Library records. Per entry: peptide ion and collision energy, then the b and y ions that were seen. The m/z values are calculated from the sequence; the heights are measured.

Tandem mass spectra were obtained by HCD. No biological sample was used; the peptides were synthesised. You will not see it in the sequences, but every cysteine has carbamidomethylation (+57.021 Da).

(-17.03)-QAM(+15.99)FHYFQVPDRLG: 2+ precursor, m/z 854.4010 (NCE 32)
330.112, 39.0 = b3
345.224, 34.0 = y3
460.251, 4.0 = y4
557.304, 100.0 = y5
614.239, 35.0 = b5
616.315, 28.0 = y10 2+
656.373, 30.0 = y6
689.849, 6.0 = y11 2+
760.343, 5.0 = b12 2+
777.302, 20.0 = b6
784.431, 27.0 = y7
924.371, 9.0 = b7
931.500, 89.0 = y8
1052.429, 18.0 = b8
1094.563, 86.0 = y9
1151.498, 14.0 = b9
1231.622, 21.0 = y10
1378.690, 4.0 = y11

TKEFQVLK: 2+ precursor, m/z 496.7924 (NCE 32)
147.113, 40.0 = y1
230.150, 20.0 = b2
244.166, 2.0 = y4 2+
260.197, 21.0 = y2
317.663, 2.0 = b5 2+
359.193, 12.0 = b3
359.265, 13.0 = y3
446.269, 20.0 = y7 2+
487.324, 8.0 = y4
506.261, 2.0 = b4
634.392, 31.0 = y5
733.388, 12.0 = b6
763.435, 100.0 = y6
846.472, 6.0 = b7
891.530, 6.0 = y7

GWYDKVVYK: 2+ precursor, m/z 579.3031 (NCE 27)
147.113, 31.0 = y1
244.108, 100.0 = b2
310.176, 36.0 = y2
407.171, 7.0 = b3
409.245, 14.0 = y3
457.753, 60.0 = y7 2+
506.250, 6.0 = b8 2+
508.313, 11.0 = y4
522.198, 6.0 = b4
550.792, 18.0 = y8 2+
636.408, 19.0 = y5
650.293, 3.0 = b5
749.362, 16.0 = b6
751.435, 39.0 = y6
848.430, 26.0 = b7
914.498, 96.0 = y7
1011.493, 15.0 = b8